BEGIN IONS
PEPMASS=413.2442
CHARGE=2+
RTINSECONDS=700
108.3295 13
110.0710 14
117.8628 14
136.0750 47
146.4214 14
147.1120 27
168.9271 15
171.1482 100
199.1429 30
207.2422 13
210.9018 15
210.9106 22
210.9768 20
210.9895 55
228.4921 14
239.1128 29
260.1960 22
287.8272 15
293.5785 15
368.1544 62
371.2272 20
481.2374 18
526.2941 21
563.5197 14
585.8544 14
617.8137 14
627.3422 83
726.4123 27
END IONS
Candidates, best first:
1. VVTHELK 98%
Molecular formula: C37H64N10O11; Error: -2.1 ppm; Matched intensity: 59%; Cleavages seen: 5 of 6; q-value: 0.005; Measured neutral mass: 824.474 Da; Cleavage: one end was not made by the enzyme; Order not shown by the fragments: H4-E5
Identified fragments:
* 110.0710 = imm. H
* 147.1120 = y1
* 171.1482 = a2
* 199.1429 = b2
* 239.1128 = internal TH
* 260.1960 = y2
* 368.1544 = internal THE
* 371.2272 = y3-H2O
* 481.2374 = internal THEL
* 526.2941 = y4
* 627.3422 = y5
* 726.4123 = y6

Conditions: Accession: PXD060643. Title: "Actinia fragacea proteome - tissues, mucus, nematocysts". Organism(s): Actinia fragacea. Peptides were generated by digestion with trypsin. Acquisition: HCD on Q Exactive HF.